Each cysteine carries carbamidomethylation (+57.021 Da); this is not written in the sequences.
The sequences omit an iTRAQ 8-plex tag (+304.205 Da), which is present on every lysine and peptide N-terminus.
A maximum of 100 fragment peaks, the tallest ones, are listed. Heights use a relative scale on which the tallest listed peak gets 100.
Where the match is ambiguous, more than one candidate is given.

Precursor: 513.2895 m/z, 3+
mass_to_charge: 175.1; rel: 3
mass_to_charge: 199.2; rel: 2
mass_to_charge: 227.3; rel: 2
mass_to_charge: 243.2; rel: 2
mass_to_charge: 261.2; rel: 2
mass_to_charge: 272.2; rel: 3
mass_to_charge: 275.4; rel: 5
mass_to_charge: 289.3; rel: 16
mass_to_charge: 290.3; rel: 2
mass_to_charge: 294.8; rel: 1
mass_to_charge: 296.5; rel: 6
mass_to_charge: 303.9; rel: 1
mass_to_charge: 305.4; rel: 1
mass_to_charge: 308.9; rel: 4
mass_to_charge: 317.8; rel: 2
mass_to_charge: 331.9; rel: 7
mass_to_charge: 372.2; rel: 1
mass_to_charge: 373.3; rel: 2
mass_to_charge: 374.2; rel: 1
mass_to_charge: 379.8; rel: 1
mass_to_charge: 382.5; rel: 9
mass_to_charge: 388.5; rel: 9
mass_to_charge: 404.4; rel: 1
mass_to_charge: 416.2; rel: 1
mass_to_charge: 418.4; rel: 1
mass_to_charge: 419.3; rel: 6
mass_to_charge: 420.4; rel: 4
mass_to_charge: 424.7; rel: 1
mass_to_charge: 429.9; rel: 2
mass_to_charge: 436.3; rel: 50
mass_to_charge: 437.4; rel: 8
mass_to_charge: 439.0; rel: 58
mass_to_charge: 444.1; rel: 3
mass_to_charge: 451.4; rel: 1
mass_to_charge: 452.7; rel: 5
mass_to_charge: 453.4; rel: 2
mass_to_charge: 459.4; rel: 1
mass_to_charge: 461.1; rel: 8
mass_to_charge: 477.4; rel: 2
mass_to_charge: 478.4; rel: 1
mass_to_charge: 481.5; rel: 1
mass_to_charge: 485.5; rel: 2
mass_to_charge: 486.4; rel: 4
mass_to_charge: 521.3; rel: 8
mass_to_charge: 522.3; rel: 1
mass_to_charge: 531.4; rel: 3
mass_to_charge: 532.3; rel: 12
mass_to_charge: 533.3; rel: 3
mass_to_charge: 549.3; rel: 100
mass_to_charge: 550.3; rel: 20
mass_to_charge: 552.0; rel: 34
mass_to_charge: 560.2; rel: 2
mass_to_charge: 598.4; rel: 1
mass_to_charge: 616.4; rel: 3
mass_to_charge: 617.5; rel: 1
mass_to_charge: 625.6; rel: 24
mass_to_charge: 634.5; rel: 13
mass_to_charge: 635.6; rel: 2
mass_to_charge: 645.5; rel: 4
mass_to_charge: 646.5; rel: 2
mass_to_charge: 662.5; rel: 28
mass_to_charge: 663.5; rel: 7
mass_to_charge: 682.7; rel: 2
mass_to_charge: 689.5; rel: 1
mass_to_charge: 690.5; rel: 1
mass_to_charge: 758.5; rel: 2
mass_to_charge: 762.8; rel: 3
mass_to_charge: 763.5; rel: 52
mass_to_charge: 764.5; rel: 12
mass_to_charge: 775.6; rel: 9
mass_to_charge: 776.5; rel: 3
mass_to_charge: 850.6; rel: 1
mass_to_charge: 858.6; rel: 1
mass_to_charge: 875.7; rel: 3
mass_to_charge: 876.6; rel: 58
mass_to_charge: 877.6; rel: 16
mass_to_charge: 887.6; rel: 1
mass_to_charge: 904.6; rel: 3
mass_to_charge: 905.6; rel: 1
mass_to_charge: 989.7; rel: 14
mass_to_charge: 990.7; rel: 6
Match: DTLELLLM[Oxidation]NR (confidence 99%)
Modified residues: oxidation on M8
Calculated mass: 1536.8488 Da
Precursor mass error: -1.4 ppm
Bonds covered: 9 of 9
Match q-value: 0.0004
Protein: Ankrd49 protein (Ankrd49, B1WC29)
Measured neutral mass: 1536.847 Da
Stretches of unproven order: none
Fragment matches: y1 (175.1), y2 (289.3), y3 (436.3), y4 (549.3), y4^2 (275.4), y5 (662.5), y5^2 (331.9), y6 (775.6), y6^2 (388.5), y7 (904.6), b1 (420.4), b2 (521.3), b3 (634.5), b4 (763.5), b4^2 (382.5), b5 (876.6), b5^2 (439.0), b6 (989.7), b7^2 (552.0), b8^2 (625.6), b9^2 (682.7), y2-NH3 (272.2), y3-NH3 (419.3), y4-H2O (531.4), y4-NH3 (532.3), y5-NH3 (645.5), y6-NH3 (758.5), b6-H2O^2 (486.4), y3 isotope (437.4), b2 isotope (522.3), y4-NH3 isotope (533.3), y4 isotope (550.3), b3 isotope (635.6), y5-NH3 isotope (646.5), y5 isotope (663.5), b4 isotope (764.5), y6 isotope (776.5), b5 isotope (877.6), y7 isotope (905.6), b6 isotope (990.7)

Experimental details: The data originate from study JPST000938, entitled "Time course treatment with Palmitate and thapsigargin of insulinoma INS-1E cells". Organism: Rattus rattus. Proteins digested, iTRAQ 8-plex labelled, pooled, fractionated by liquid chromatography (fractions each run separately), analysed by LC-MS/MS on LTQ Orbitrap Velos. Experimental condition: material: INS-1E insulinoma cells; strain: INS-1E. Proteins were proteolysed with trypsin. Instrument and fragmentation method: LTQ Orbitrap Velos, CID. The fragment scans are low resolution (about ±0.5 m/z).